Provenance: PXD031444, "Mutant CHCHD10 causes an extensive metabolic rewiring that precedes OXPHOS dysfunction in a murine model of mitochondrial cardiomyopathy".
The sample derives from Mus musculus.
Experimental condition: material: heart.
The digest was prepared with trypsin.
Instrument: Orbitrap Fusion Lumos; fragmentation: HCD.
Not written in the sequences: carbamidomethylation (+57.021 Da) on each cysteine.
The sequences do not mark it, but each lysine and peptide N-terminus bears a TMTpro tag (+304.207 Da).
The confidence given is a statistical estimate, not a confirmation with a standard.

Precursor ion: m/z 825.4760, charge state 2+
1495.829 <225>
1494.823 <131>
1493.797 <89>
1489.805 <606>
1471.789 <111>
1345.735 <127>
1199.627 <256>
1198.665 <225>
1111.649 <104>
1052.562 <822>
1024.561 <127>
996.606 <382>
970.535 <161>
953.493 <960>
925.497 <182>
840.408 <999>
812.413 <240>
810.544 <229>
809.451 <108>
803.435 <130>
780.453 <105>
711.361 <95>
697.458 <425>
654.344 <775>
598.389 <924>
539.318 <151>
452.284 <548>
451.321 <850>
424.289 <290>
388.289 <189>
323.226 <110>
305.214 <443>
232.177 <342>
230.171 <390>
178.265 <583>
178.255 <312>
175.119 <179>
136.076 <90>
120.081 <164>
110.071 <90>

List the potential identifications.
FSDGELVFK [almost certain]

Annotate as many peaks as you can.
120.08 is Imm-F, 305.21 is whole tag, 424.29 is a1, 451.32 is y1, 452.28 is b1, 539.32 is b2, 598.39 is y2, 654.34 is b3, 697.46 is y3, 711.36 is b4, 810.54 is y4, 812.41 is a5, 840.41 is b5, 925.50 is a6, 953.49 is b6, 996.61 is y6, 1024.56 is a7, 1052.56 is b7, 1198.67 is y8, 1199.63 is b8

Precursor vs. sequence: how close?
The deviation from the calculated m/z of 825.4734 is +3.2 ppm.

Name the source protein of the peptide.
Sarcalumenin (Srl, Q7TQ48), residues 360 to 368.